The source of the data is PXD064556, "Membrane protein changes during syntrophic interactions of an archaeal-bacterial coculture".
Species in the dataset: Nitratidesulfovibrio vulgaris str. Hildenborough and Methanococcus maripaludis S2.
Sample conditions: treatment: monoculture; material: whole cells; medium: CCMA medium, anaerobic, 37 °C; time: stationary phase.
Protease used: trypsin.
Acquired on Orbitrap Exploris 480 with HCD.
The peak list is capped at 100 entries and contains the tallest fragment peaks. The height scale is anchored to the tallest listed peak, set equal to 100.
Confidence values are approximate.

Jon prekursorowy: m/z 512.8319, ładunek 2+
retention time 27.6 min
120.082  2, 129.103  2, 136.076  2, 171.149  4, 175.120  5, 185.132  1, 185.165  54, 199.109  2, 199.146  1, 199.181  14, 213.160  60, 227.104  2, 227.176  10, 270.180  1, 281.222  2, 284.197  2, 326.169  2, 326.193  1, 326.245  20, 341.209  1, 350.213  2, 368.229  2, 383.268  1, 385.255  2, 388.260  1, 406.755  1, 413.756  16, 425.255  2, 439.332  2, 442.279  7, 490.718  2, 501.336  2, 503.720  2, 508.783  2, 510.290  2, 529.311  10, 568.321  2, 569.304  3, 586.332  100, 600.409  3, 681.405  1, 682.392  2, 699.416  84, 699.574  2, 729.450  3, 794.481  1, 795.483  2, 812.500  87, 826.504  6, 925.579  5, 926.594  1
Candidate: VIILGSGPIR
Probability correct: 0.99
Close rivals: none close
Modified residues: none | Monoisotopic mass: 1023.6441 Da | Matched intensity: 88% | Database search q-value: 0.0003 | Organism: Methanococcus maripaludis | Precursor neutral mass: 1023.649 Da
Marked peaks:
ion	m/z
y6	586.332
y8	812.500
y7	699.416
b2	213.160
a2	185.165
b3	326.245
II-CO internal	199.181
II internal	227.176
y5	529.311
y4	442.279
y9	925.579
y1	175.120
y6-NH3	569.304
y6-H2O	568.321
y7-NH3	682.392
y3-NH3	368.229
b4	439.332
ILG internal	284.197
y3	385.255
y4-NH3	425.255
y7 2+	350.213
y7-H2O 2+	341.209
y7-H2O	681.405
y8 2+	406.755